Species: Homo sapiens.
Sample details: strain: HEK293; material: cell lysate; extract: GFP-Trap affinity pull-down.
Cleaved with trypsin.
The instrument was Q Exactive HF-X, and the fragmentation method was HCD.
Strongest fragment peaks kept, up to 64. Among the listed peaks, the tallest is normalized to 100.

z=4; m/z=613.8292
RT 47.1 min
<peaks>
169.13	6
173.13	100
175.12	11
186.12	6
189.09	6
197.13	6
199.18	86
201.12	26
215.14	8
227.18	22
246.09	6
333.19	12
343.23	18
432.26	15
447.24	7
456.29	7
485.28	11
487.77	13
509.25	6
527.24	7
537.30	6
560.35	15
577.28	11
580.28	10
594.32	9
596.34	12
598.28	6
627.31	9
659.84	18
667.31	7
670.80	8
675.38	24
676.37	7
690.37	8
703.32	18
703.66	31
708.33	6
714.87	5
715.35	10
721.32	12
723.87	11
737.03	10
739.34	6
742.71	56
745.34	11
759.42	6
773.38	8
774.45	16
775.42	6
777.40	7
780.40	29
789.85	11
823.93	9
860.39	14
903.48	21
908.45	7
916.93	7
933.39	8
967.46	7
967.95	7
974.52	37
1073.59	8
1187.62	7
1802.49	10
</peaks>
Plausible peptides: {"IIGAKDHASIQMNVAEVDKVTGR": "very high, 99%"}
PTMs: none | Theoretical neutral mass: 2451.2904 Da | Precursor mass error: -1.1 ppm | Explained intensity: 63% | Bonds covered: 15 of 22 | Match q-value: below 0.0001 | Species: Homo sapiens | Stretches of unproven order: G3-A8, T21-G22
Peak identities: 173.13 -> int SI-28; 175.12 -> y1; 199.18 -> a2; 201.12 -> int SI; 227.18 -> b2; 246.09 -> int MN; 333.19 -> y3; 432.26 -> y4; 447.24 -> b9(2+); 487.77 -> y9(2+); 537.30 -> y10(2+); 560.35 -> y5; 594.32 -> y11(2+); 659.84 -> y12(2+); 675.38 -> y6; 690.37 -> b13(2+); 714.87 -> y13-18(2+); 715.35 -> y13-17(2+); 723.87 -> y13(2+); 742.71 -> y21(3+); 774.45 -> y7; 780.40 -> y14(2+); 823.93 -> y15(2+); 903.48 -> y8; 974.52 -> y9; 1073.59 -> y10; 1187.62 -> y11